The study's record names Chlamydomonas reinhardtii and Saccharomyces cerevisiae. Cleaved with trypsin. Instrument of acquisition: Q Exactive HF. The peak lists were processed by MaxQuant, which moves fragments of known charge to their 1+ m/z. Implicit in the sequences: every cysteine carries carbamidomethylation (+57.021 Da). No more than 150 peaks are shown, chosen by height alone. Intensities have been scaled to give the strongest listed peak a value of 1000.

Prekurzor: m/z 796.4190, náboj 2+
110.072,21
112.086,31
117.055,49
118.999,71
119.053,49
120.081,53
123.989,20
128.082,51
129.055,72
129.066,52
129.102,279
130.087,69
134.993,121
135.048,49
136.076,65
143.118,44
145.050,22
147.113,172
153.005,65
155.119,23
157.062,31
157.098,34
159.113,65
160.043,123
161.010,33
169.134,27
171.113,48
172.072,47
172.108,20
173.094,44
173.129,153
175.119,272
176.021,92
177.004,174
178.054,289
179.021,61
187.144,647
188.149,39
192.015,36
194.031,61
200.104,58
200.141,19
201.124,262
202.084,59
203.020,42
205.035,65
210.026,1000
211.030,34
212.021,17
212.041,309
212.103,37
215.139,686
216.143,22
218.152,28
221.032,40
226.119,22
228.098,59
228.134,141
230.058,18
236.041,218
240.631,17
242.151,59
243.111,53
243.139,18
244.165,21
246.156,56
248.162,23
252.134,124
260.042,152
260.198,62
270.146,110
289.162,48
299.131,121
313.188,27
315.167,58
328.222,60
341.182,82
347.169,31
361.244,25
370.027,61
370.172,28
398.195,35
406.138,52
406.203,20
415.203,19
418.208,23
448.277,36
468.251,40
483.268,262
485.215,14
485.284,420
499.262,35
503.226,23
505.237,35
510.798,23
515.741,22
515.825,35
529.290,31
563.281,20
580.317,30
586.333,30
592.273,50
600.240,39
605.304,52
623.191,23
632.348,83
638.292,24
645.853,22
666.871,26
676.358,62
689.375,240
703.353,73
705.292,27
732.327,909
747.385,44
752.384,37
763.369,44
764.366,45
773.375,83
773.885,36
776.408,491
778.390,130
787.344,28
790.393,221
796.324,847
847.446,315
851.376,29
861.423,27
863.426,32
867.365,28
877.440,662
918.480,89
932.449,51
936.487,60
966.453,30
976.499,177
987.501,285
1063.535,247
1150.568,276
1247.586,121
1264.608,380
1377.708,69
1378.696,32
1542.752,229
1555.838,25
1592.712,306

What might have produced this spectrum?
TLINSSVSNNNSTIK [0.99]

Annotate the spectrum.
215.14 b2, 877.44 y8, 187.14 a2, 1264.61 y12, 129.10 y1-H2O, 1150.57 y11, 1063.54 y10, 790.39 y7, 976.50 y9, 147.11 y1, 1247.59 y12-NH3, 773.38 y7-NH3, 130.09 y1-NH3, 1377.71 y13, 676.36 y6, 260.20 y2, 328.22 b3, 315.17 internal-INS, 188.15 a2+i, 448.28 y4, 529.29 b5, 361.24 y3, 216.14 b2+i

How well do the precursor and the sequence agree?
The error is +1.3 ppm, given a calculated m/z of 796.4179.